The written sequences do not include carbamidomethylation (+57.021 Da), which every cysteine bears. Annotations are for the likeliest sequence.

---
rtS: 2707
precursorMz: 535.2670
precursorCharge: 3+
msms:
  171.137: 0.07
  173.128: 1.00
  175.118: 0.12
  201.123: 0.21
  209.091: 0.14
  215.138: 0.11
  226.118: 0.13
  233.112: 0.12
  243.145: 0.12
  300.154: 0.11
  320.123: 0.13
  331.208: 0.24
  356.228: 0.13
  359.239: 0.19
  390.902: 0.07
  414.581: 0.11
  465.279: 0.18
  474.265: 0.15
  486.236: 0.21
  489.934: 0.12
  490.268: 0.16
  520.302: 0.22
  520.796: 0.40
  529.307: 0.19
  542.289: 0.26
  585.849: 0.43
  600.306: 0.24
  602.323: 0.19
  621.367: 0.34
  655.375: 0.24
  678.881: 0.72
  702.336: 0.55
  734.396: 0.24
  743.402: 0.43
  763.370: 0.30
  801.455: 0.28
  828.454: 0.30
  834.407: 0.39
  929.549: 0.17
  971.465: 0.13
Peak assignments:
- 173.128: a2
- 175.118: y1
- 201.123: b2
- 320.123: internal FGD
- 331.208: y3
- 486.236: y9++
- 600.306: y6
- 702.336: y13++
- 763.370: y7
- 834.407: y8
- 971.465: y9
Assignment: SLFGDLHAYGPDGVR, very strong, 99%
Formula: C72H106N20O22
Error: +0.1 ppm
Explained intensity: 36%
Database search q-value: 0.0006
Order not shown by the fragments: S1-L2, F3-L6, G10-D12, G13-V14

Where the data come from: The proteins underwent trypsin digestion. Instrument: Orbitrap Fusion Lumos, HCD.